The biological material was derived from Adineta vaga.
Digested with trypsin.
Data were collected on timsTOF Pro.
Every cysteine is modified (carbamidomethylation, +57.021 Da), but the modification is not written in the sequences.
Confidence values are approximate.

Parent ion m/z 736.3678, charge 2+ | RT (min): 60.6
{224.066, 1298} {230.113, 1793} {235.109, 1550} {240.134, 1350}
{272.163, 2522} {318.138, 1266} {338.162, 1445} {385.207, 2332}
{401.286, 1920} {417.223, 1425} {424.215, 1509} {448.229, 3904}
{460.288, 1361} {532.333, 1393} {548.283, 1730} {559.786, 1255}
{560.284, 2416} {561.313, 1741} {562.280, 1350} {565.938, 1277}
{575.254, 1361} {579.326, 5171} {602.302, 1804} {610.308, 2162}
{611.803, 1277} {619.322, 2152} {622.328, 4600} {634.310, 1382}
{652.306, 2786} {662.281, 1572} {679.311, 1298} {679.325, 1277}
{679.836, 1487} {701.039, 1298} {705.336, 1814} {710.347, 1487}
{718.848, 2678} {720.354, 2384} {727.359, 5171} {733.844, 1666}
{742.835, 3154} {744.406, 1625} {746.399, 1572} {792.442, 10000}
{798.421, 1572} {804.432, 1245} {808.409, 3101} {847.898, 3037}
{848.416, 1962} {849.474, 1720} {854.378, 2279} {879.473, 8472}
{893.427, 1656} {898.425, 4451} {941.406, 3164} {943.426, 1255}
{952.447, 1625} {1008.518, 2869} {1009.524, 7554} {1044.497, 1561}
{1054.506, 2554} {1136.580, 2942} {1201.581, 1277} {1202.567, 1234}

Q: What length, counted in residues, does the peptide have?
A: Length: 12 residues.

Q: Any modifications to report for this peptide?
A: Negative.

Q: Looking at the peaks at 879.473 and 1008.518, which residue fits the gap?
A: A difference of 129.045 is observed; it matches glutamate (E), residue mass 129.043.

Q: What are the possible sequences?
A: SFTQESPYMLIR 99%

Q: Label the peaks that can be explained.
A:
235.109 → b2
401.286 → y3
532.333 → y4
559.786 → y9-H2O++
560.284 → y9-NH3++
575.254 → b5-H2O
610.308 → y10-H2O++
619.322 → y10++
662.281 → b6-H2O
727.359 → parent-H2O++
792.442 → y6
879.473 → y7
1008.518 → y8
1136.580 → y9

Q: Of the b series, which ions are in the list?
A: b2.

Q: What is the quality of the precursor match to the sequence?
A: Compared with the calculated m/z (736.3661), the error amounts to +2.3 ppm.